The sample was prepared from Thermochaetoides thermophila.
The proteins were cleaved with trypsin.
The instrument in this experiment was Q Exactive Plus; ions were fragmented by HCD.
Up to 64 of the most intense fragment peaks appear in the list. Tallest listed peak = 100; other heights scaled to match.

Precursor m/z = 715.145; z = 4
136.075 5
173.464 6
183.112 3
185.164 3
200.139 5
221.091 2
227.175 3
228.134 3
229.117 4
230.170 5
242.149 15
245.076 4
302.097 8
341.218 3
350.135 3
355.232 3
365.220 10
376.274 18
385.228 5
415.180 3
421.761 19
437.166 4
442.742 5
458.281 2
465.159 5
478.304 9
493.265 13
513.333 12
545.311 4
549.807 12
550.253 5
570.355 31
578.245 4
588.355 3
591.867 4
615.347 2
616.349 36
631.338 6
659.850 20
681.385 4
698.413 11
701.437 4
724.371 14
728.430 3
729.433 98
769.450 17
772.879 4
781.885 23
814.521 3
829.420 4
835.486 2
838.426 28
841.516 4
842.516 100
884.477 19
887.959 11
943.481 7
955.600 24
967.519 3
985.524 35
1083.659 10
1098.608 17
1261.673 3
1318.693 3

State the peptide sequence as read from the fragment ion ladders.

Precursor (4+) at m/z 715.145: neutral mass 2856.551 Da.

y series, C-terminal residue first, counted from water plus a proton (19.018):
y1 376.274: +357.256 = K(+229.16)
y2 513.333: +137.059 = H
y3 570.355: +57.022 = G
y4 698.413: +128.058 = Q
y5 769.450: +71.037 = A
y6 884.477: +115.027 = D
y7 985.524: +101.047 = T
y8 1098.608: +113.084 = L/I
y9 1261.673: +163.065 = Y
y10 1318.693: +57.020 = G
Gap from the last y ion to MH+: 1538.87 = residues left unassigned

b ladder from the N-terminus, baseline proton = 1.007:
b2 458.281: +457.274 = a gap (could be D + L/I, or E + V, or M + P, after taking off the terminal +229.16, in either order)
b3 545.311: +87.030 = S
b4 616.349: +71.038 = A
b5 729.433: +113.084 = L/I
b6 842.516: +113.083 = L/I
b7 955.600: +113.084 = L/I
b8 1083.659: +128.059 = Q

Across the two ladders, b 1083.659 to the complement of y 1318.693: 456.21 = residues left unassigned

That gives [457.274]SALLLQ[456.21]GYLTDAQGHK(+229.16); these steps do not settle the rest. L = Leu or Ile.

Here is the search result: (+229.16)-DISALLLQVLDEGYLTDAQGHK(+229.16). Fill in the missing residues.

(+229.16)-DI accounts for the 457.274 gap (calc. 457.274).
VLDE accounts for the 456.21 gap (calc. 456.222).
Peptide mass: 2856.564 Da (calculated).

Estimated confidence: confident, 99%
Fragment annotation:
842.52  b6+
729.43  b5+
616.35  b4+
985.52  y7+
570.36  y3+
838.43  y13++
955.60  b7+
781.89  y12++
659.85  y10++
884.48  y6+
376.27  y1+
769.45  y5+
1098.61  y8+
242.15  internal-LQ
724.37  y11++
493.27  y7++
549.81  y8++
513.33  y2+
887.96  y14++
698.41  y4+
1083.66  b8+
302.10  internal-DEG
943.48  y15-NH3++
631.34  y9++
136.08  imm. Y
465.16  internal-DEGY
385.23  y5++
200.14  internal-QV-CO
230.17  cleaved tag
442.74  y6++
229.12  internal-LD
701.44  a5+
545.31  b3+
772.88  y12-H2O++
681.39  y4-NH3+
829.42  y13-H2O++
245.08  internal-DE
967.52  y7-H2O+
1318.69  y10+
341.22  internal-LQV
227.18  internal-LL
228.13  internal-QV
814.52  a6+
355.23  internal-LLQ
350.14  internal-EGY
415.18  internal-LDEG
588.36  a4+
1261.67  y9+
458.28  b2+
221.09  internal-GY